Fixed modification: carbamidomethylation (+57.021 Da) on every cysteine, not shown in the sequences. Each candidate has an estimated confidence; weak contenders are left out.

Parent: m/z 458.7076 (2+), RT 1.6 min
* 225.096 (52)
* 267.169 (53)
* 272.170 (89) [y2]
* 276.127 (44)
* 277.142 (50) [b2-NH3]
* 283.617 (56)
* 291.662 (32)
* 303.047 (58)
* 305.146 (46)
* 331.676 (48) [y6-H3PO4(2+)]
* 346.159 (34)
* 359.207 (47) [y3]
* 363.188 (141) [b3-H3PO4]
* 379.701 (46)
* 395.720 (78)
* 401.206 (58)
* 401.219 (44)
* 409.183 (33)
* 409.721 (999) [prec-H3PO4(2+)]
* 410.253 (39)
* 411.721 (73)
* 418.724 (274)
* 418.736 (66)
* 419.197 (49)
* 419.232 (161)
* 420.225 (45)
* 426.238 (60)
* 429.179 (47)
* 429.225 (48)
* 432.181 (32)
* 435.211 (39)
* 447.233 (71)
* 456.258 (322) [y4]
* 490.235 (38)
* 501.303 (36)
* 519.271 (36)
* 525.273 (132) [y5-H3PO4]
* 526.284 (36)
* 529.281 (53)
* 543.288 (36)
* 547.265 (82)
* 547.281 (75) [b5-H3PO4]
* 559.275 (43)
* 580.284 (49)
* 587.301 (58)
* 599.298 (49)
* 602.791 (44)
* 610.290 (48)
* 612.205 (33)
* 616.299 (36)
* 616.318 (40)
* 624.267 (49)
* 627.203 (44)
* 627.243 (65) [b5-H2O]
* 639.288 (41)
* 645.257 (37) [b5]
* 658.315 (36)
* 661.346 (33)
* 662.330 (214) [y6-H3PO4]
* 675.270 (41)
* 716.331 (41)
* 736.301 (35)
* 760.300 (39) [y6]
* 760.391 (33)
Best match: RHS(ph)PSPR [very high]
Theoretical neutral mass: 915.4076 Da; Share of listed intensity explained: 45%; Backbone bonds with an ion: 4 of 6; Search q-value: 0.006; Termini: one end was not made by the enzyme

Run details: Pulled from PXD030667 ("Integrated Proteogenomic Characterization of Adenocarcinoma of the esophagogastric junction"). The sample derives from Homo sapiens. The sample was digested using trypsin. Note that the instrument was autoflex.